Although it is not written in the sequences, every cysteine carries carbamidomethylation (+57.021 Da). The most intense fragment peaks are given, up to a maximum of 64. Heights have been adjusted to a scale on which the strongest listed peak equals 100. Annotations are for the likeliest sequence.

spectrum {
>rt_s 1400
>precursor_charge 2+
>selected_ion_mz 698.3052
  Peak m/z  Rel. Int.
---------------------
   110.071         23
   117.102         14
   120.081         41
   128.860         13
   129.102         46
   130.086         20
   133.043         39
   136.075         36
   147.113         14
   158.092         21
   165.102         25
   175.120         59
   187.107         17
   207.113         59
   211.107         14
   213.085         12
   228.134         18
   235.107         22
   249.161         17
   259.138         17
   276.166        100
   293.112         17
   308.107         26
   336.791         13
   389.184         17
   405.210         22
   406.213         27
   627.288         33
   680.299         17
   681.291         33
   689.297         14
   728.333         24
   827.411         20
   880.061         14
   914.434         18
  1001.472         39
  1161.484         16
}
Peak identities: [(175.120, "y1 +R"), (627.288, "y5"), (728.333, "y6 +T"), (827.411, "y7 +V"), (914.434, "y8 +S"), (1001.472, "y9 +S"), (1161.484, "y10 +C"), (235.107, "b2 +SF"), (158.092, "y1-NH3"), (405.210, "y7-H2O++"), (207.113, "a2"), (689.297, "p-H2O++"), (187.107, "int(SV)"), (308.107, "int(FC)"), (389.184, "int(VTGM)"), (120.081, "imm(F)"), (133.043, "imm(C(cam))"), (136.075, "imm(Y)")]
ID: SFCSSVTGMTYR
Confidence: firm
Alternative assignments: none close
Chemical formula: C58H90N16O20S2 | Theoretical neutral mass: 1394.5959 Da | Intensity explained: 54% | Bond coverage: 7 of 11 | Protein: Uncharacterized protein (H312_00926, A0A059F3E7) | Location: 387-398 | Neutral mass: 1394.596 Da

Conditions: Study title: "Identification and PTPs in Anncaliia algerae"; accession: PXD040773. Sample source (organism): Anncaliia algerae. Experimental condition: material: purified polar tubes from germinated spores; extract: 2.5% SDS extract. Cleaved with trypsin. Recorded with HCD fragmentation (instrument: Q Exactive HF).